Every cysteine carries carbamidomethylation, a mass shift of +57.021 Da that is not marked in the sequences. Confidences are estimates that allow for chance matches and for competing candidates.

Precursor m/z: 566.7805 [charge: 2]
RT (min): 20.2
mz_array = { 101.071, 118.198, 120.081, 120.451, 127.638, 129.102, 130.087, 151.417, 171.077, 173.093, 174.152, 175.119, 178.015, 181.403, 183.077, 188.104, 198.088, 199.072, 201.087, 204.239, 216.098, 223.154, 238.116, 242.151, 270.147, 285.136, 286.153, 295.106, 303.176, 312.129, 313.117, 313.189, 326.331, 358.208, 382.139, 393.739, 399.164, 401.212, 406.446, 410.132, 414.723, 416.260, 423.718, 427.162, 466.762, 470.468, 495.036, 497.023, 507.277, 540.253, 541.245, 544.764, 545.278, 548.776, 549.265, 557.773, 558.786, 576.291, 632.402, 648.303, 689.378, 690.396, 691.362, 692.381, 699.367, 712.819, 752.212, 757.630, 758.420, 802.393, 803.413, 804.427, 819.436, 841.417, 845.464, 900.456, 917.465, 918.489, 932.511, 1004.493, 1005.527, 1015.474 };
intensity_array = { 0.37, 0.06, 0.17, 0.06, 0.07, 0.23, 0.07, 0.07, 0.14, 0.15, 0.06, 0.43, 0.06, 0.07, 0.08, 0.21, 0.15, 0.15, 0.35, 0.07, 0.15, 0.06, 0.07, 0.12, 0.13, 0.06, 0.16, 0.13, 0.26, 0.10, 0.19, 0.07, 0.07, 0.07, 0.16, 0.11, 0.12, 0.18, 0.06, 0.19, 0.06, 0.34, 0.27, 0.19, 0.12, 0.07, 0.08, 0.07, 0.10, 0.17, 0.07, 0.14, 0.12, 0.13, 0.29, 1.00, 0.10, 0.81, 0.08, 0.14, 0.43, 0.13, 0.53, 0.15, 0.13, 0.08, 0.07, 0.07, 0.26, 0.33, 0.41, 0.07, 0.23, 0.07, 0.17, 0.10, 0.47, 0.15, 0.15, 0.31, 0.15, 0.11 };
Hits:
* QSNNLCLQR: 0.99
Modifications: only the fixed ones | Formula: C44H77N17O16S | Monoisotopic mass: 1131.5455 Da | Mass error: +0.8 ppm | Explained intensity: 43% | Source protein: Nesprin-1 (SYNE1, Q8NF91) | Position in protein: 4224-4232 | Species: Homo sapiens | Neutral mass: 1131.546 Da | Order not shown by the fragments: none
Explained peaks: a(1) (101.071), y(1) (175.119), a(2) (188.104), b(2)-H2O (198.088), b(2)-NH3 (199.072), b(2) (216.098), int. LQ (242.151), y(2)-NH3 (286.153), y(2) (303.176), b(3)-H2O (312.129), b(3)-NH3 (313.117), y(3) (416.260), b(4)-NH3 (427.162), precursor-H2O 2+ (557.773), y(4) (576.291), y(5) (689.378), y(6) (803.413), y(7) (917.465), y(8) (1004.493)

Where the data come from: Species of origin: Homo sapiens. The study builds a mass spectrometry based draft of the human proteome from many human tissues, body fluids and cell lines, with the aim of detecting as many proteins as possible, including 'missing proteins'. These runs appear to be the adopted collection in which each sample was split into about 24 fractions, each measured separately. Digestion was done with trypsin. Fragmentation used: HCD.